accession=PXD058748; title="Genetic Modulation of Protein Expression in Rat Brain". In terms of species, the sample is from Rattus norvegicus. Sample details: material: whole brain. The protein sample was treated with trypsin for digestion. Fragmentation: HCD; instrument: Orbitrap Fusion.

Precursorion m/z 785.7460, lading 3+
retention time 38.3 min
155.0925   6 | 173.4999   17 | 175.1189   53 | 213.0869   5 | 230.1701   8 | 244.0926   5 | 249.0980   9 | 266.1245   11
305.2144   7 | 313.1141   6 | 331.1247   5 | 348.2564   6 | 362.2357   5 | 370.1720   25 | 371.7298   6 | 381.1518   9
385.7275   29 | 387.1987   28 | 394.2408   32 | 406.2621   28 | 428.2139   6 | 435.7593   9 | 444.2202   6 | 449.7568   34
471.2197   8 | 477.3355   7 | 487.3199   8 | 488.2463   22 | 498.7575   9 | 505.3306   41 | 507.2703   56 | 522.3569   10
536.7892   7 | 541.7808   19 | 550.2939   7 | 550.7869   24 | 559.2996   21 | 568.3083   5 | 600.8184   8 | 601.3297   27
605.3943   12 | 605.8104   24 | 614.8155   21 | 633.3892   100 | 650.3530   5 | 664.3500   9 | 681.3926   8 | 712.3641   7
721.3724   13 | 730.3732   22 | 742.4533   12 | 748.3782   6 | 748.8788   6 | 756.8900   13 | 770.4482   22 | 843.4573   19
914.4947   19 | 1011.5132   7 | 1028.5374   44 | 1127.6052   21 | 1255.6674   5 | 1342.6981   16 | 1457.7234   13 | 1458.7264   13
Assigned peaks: {"y1": 175.1189, "y3": 387.1987, "y4": 488.2463, "y5": 601.3297, "y6": 730.3732, "y7": 843.4573, "y8": 914.4947, "y9": 1028.5374, "y10": 1127.6052, "y11": 1255.6674, "y12": 1342.6981, "y13": 1457.7234, "b1": 406.2621, "b2": 505.3306, "b3": 633.3892, "b4": 770.4482, "b4++": 385.7275, "b5++": 449.7568, "b6++": 507.2703, "b7++": 550.7869, "b8++": 614.8155, "b9++": 664.3500, "b10++": 721.3724, "b11++": 756.8900, "y3-NH3": 370.1720, "y4-NH3": 471.2197, "y6-H2O": 712.3641, "y9-NH3": 1011.5132, "b2-H2O": 487.3199, "b6-NH3++": 498.7575, "b7-H2O++": 541.7808, "b8-H2O++": 605.8104, "b11-NH3++": 748.3782, "a2": 477.3355, "a3": 605.3943, "a4": 742.4533, "internal PD": 213.0869, "internal QD": 244.0926, "internal QH": 266.1245, "internal QDS-H2O": 313.1141, "internal QDS": 331.1247, "internal HQD": 381.1518, "internal NALE": 428.2139, "whole tag": 305.2144, "b11-NH3++ 13C": 748.8788, "y13 13C": 1458.7264}
Possible peptides:
1. [+304.2071]-TVQHQDSQVNALEITPDR (confidence 99%)
Calculated monoisotopic mass: 2354.2151 Da
Intensity explained: 84%
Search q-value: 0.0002
Precursor neutral mass: 2354.216 Da
Order taken from the database: P16-D17